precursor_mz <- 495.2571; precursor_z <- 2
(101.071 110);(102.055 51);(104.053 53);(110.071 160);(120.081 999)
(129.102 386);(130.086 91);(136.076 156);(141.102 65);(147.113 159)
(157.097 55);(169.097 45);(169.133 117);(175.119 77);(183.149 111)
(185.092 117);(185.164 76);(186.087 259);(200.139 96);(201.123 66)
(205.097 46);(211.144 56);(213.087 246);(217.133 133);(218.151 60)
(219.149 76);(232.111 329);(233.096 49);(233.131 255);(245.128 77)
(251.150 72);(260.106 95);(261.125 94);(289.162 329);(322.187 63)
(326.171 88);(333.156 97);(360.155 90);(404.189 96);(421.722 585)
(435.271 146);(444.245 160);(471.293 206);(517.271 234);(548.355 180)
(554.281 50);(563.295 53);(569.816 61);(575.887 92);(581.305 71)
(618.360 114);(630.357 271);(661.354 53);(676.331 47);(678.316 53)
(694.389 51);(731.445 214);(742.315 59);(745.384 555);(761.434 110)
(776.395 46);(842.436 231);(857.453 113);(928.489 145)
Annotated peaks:
ion	m/z
y1 +R	175.119
y2 +N	289.162
y3 +D	404.189
y4 +L	517.271
y5 +I	630.357
y6 +D	745.384
y7 +P	842.436
y7++	421.722
b2 +FP	245.128
b3 +D	360.155
a2	217.133
PDI internal	326.171
PDILD internal	554.281
imm(F)	120.081
Plausible peptides:
#1 FPDILDNR: secure
Chemical formula: C44H68N12O14 | Calculated mass: 988.4978 Da | Share of listed intensity explained: 40% | Bonds covered: 7 of 7 | Residues whose order the peaks leave open: none
Probable co-eluting peptide: M[+15.9949]ISPLAYIHPEAK, charge 3, m/z 495.93; its peaks: y1 147.113, y2 218.151, b2 261.125, y4 444.245, y5 581.305, y6 694.389, y7 857.453, y8 928.489

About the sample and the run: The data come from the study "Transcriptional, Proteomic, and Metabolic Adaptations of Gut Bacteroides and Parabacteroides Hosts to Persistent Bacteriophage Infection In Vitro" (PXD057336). Digestion of the proteins employed trypsin. MS2 spectra: HCD, acquired on Orbitrap Exploris 480.